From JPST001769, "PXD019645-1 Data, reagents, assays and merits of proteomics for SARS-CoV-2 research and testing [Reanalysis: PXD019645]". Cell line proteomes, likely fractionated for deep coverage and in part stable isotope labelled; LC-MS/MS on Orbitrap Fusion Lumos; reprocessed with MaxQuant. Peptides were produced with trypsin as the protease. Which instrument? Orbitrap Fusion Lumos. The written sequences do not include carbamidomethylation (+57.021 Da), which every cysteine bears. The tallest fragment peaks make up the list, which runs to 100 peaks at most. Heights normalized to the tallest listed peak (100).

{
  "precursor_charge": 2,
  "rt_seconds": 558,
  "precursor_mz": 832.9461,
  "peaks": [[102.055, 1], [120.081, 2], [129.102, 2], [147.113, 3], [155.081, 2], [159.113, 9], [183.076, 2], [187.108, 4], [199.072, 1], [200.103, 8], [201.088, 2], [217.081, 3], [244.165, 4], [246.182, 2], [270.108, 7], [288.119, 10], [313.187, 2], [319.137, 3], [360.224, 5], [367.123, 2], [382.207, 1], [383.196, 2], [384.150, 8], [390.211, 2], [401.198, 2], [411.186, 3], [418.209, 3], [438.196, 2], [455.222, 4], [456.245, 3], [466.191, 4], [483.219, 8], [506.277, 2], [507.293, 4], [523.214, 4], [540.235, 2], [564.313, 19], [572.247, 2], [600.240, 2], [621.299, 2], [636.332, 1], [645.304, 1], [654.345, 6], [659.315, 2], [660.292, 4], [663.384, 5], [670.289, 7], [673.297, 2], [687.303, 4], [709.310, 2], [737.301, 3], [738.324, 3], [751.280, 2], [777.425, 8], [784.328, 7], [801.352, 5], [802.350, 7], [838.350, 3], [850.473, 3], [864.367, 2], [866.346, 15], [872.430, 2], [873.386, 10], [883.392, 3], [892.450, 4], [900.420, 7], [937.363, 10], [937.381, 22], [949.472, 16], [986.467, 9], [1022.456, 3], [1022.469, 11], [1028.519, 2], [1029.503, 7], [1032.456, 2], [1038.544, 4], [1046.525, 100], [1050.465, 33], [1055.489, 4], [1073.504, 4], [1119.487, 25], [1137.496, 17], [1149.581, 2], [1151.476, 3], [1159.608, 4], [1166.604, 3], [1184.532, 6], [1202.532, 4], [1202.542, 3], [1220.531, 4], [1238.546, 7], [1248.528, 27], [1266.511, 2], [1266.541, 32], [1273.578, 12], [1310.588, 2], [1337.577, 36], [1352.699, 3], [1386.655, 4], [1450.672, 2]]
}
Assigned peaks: 147.11 (y1) | 244.17 (y2) | 456.25 (y4) | 654.35 (y6) | 850.47 (y8) | 1038.54 (y10) | 1166.60 (y11) | 1352.70 (y13) | 200.10 (b2) | 313.19 (b3) | 129.10 (y1-H2O) | 636.33 (y6-H2O) | 1149.58 (y11-NH3) | 183.08 (b2-NH3) | 382.21 (b4-H2O) | 383.20 (b4-NH3)
Suggested sequence: AQLSVQTSPVPTPDPK
Confidence in the match: fairly high, 90%
Modified residues: none
Formula: C73H121N19O25
Calculated mass: 1663.8781 Da
Explained intensity: 7%
Cleavages seen: 9 of 15
Measured neutral mass: 1663.878 Da